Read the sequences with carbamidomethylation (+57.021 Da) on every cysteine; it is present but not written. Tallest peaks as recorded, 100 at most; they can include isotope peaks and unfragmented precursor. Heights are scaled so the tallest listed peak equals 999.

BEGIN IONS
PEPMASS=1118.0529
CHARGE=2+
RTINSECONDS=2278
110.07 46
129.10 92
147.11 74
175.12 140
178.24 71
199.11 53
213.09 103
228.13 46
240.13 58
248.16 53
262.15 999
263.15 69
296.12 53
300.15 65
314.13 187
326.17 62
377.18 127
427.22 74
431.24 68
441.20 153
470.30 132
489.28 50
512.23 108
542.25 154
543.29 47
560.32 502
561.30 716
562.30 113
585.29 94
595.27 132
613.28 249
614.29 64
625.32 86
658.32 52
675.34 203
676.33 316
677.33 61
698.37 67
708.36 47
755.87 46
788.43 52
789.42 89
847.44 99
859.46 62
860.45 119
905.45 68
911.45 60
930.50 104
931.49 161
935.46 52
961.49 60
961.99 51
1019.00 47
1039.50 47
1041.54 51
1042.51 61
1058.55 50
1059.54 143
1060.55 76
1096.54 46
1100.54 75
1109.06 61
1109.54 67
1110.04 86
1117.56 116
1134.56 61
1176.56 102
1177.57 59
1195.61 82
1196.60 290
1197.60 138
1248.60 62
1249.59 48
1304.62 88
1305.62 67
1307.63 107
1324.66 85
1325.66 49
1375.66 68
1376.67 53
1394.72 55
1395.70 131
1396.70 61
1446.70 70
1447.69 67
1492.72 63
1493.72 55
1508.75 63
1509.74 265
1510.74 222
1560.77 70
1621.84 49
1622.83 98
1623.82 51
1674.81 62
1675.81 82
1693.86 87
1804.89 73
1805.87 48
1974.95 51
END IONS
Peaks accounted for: 175.12 y1 +R, 262.15 y2 +S, 377.18 y3 +N(deam), 561.30 y5 +AL, 676.33 y6 +D, 789.42 y7 +L, 860.45 y8 +A, 931.49 y9 +A, 1059.54 y10 +Q, 1196.60 y11 +H, 1324.66 y12 +Q, 1395.70 y13 +A, 1509.74 y14 +N, 1622.83 y15 +I, 1693.86 y16 +A, 847.44 y16 2+, 961.49 y18 2+ +LD, 1019.00 y19 2+ +D, 199.11 b2 +TP, 314.13 b3 +D, 427.22 b4 +L, 542.25 b5 +D, 613.28 b6 +A, 911.45 b9 +INA, 1039.50 b10 +Q, 1176.56 b11 +H, 1304.62 b12 +Q, 1375.66 b13 +A, 1446.70 b14 +A, 1674.81 b16 +LD, 543.29 y5-H2O, 658.32 y6-H2O, 1041.54 y10-H2O, 1042.51 y10-NH3, 1307.63 y12-NH3, 1492.72 y14-NH3, 296.12 b3-H2O, 595.27 b6-H2O, 708.36 b7-H2O, 585.29 a6, 1109.06 p-H2O 2+, 1109.54 p-NH3 2+, 213.09 PD internal, 228.13 IN internal, 300.15 LDA internal, 326.17 PDL internal, 441.20 PDLD internal, 512.23 PDLDA internal, 110.07 Imm-H, 263.15 y2 isotope, 562.30 y5 isotope, 614.29 b6 isotope, 677.33 y6 isotope, 961.99 y18 2+ isotope, 1060.55 y10 isotope, 1110.04 p-NH3 2+ isotope, 1177.57 b11 isotope, 1197.60 y11 isotope, 1305.62 b12 isotope, 1325.66 y12 isotope, 1376.67 b13 isotope, 1396.70 y13 isotope, 1447.69 b14 isotope, 1493.72 y14-NH3 isotope, 1510.74 y14 isotope, 1675.81 b16 isotope
Possible identities:
1) TPDLDAINAQHQAALDALN(deam)SR [99%]
Mods: deamidation on N19 | Elemental formula: C93H151N29O35 | Bonds covered: 18 of 20 | Order taken from the database: T1-P2, A17-L18

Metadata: Derived from Prevotella intermedia ATCC 25611 = DSM 20706. The sample: strain: ATCC 25611; medium: brain-heart infusion and tryptic soy broth with hemin, vitamin K and cysteine; time: 24 h growth. enzyme=trypsin. Spectrometer: Orbitrap Fusion Lumos.